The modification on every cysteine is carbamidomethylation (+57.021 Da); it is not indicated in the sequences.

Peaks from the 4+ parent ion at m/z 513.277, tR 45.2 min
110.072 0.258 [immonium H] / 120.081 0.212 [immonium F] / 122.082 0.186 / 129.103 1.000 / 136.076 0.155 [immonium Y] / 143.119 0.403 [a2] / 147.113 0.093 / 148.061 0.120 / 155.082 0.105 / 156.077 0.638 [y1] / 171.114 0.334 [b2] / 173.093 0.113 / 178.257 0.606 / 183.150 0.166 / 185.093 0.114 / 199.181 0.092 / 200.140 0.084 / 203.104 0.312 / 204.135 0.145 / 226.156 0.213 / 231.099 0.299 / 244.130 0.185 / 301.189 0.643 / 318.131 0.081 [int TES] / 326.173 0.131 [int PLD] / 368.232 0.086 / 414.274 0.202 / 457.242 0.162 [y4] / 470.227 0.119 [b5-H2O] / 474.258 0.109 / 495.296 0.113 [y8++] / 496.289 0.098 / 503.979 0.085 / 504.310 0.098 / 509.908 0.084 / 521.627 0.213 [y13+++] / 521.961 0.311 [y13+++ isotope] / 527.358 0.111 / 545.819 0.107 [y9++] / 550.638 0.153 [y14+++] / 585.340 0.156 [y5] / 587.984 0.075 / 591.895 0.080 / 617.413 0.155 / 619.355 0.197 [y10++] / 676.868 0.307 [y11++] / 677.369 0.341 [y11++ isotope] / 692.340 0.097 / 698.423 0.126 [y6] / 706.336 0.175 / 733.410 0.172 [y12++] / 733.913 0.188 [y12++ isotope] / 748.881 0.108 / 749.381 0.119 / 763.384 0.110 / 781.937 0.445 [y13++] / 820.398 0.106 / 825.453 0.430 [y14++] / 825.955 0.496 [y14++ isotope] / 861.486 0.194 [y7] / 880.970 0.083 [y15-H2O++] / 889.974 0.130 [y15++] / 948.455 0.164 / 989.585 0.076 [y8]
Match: VATESPLDFTKYLKTSLH
Estimated confidence: confident
Modified residues: none | Formula: C94H148N22O29 | Theoretical neutral mass: 2049.0783 Da | Matched intensity: 51% | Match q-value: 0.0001 | Source protein: Nucleolar complex protein 3 homolog (NOC3L, Q8WTT2) | Protein positions: 783-800 | Species: Homo sapiens | Observed mass: 2049.079 Da | Residues the ladder does not order: V1-A2, T15-L17

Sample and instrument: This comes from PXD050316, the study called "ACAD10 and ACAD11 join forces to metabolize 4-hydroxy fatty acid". Sample organism: Homo sapiens. The study examines how ACAD10 and ACAD11 metabolize 4-hydroxy fatty acids and how ACAD10 is internally cleaved during maturation. This dataset contains proteomic analysis of HA-tagged ACAD10 pulled down from HepG2 cells, used to map the internal cleavage site of ACAD10 by searching with trypsin or GluC (semi-specific) digestion settings. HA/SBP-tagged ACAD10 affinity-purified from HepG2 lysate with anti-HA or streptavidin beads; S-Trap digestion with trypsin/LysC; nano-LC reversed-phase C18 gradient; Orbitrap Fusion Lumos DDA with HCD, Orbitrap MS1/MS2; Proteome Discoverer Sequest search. Experimental condition: material: cell lysate affinity pull-down; extract: anti-HA pull-down. The proteins were cleaved with Glu-C. Acquired on Orbitrap Fusion Lumos with HCD.